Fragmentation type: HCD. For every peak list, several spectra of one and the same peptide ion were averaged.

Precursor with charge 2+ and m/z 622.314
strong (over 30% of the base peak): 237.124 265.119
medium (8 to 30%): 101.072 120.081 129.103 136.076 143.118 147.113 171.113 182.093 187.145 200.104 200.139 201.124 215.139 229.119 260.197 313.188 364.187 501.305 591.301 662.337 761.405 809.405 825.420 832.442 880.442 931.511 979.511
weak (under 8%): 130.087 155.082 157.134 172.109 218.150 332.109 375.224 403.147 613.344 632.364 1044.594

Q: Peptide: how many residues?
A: 11 residues.

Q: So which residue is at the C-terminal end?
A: Lysine, written K.

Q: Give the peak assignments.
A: {"imm F": 120.081, "y1-H2O": 129.103, "y1-NH3": 130.087, "imm Y": 136.076, "VA-CO internal": 143.118, "y1": 147.113, "VA internal": 171.113, "DI-CO internal": 201.124, "DI internal": 229.119, "a2": 237.124, "y2": 260.197, "b2": 265.119, "SED internal": 332.109, "b3": 364.187, "y3": 375.224, "ASED internal": 403.147, "y5": 591.301, "y6": 662.337, "y7": 809.405, "y8": 880.442, "y9": 979.511}

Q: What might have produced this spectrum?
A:
1. TYVAFASEDIK (confident, 99%)